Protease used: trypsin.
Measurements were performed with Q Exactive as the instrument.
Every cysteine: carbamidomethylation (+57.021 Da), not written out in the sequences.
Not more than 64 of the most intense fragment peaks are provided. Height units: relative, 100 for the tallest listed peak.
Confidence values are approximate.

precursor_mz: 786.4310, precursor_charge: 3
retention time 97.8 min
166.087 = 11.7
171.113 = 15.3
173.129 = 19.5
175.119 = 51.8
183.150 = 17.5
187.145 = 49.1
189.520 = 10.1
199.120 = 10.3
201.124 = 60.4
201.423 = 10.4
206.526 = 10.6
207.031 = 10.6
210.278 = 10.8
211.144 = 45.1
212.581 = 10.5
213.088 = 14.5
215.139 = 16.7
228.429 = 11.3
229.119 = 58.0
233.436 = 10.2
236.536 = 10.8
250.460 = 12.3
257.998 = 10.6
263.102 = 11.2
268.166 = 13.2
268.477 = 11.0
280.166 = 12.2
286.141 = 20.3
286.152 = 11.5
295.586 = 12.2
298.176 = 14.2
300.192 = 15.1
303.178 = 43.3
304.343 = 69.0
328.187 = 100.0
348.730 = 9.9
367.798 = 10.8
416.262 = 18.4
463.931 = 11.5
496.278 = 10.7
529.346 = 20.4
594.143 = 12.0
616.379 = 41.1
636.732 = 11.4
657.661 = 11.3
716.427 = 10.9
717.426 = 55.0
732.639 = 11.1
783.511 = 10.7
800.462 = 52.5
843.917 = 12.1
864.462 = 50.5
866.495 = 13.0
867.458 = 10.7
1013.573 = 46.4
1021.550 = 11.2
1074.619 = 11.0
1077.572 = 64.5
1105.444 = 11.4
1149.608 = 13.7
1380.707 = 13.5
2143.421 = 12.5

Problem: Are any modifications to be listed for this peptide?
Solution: Yes, report oxidation on M17.

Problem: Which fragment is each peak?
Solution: 175.12 y1 | 303.18 y2 | 416.26 y3 | 529.35 y4 | 616.38 y5 | 717.43 y6 | 864.46 y7 | 1077.57 y10 | 229.12 b2 | 328.19 b3 | 496.28 b5 | 866.50 b9 | 286.15 y2-NH3 | 800.46 y7-CH4SO | 1013.57 y10-CH4SO | 201.12 a2 | 300.19 a3 | 171.11 int. VA | 183.15 int. PL-CO | 211.14 int. PL | 268.17 int. VAP | 280.17 int. PLS-H2O | 286.14 int. DVA | 298.18 int. PLS

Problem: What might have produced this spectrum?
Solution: LDVAPLSLGIETAGGVM(+15.99)TSLIQR
Est. probability: 99%
Close rivals: none in contention

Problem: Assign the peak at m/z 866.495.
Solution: The ion b9 accounts for m/z 866.495: the first 9 residues (LDVAPLSLG), charge 1+.

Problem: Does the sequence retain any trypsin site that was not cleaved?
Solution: There are none.

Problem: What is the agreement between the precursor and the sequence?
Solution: The theoretical value, m/z 786.4297, yields a relative error of +1.7 ppm.